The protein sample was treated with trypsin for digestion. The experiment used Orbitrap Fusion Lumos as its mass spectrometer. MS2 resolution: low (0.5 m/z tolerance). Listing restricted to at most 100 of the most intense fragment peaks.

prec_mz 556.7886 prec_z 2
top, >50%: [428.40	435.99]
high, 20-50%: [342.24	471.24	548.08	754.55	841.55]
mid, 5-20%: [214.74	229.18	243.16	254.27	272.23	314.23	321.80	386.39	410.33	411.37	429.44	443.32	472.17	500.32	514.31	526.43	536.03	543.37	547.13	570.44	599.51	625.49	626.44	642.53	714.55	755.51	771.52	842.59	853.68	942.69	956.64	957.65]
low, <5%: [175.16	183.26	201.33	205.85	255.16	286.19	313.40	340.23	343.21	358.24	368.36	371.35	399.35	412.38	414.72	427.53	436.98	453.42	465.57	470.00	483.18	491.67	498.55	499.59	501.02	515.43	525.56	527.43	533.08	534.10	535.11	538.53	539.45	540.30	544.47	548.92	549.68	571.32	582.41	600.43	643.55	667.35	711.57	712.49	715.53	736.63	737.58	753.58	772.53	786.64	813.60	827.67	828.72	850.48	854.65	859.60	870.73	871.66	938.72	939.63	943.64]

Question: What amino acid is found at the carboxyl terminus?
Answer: Arginine (R)

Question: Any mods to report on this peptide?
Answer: Yes: acetylation on the N-terminus.

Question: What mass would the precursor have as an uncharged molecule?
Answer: It is 1111.563 Da, since (m/z − 1.00728) × 2 gives that value.

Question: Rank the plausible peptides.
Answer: [Acetyl]-AEVEVDRPR - high

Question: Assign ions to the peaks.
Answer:
* 175.16 = y1
* 243.16 = b2
* 254.27 = y2-H2O
* 272.23 = y2
* 314.23 = a3
* 321.80 = y5²⁺
* 342.24 = b3
* 410.33 = y3-H2O
* 411.37 = y3-NH3
* 412.38 = y3-NH3+i
* 428.40 = y3
* 429.44 = y3+i
* 435.99 = y7²⁺
* 443.32 = a4
* 471.24 = b4
* 472.17 = b4+i
* 526.43 = y4-NH3
* 527.43 = y4-NH3+i
* 543.37 = y4
* 548.08 = parent-H2O²⁺
* 570.44 = b5
* 571.32 = b5+i
* 625.49 = y5-NH3
* 626.44 = y5-NH3+i
* 642.53 = y5
* 643.55 = y5+i
* 754.55 = y6-NH3
* 755.51 = y6-NH3+i
* 771.52 = y6
* 772.53 = y6+i
* 841.55 = b7
* 842.59 = b7+i

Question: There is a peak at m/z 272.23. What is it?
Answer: mz=272.23; ion=y2; description=the last 2 residues (PR), charge 1+

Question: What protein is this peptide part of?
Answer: AAA+ ATPase domain-containing protein (SELMODRAFT_157152, D8RG14), residues 2 to 10.

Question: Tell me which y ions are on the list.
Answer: y1, y2, y3, y4, y5, y6 and y7.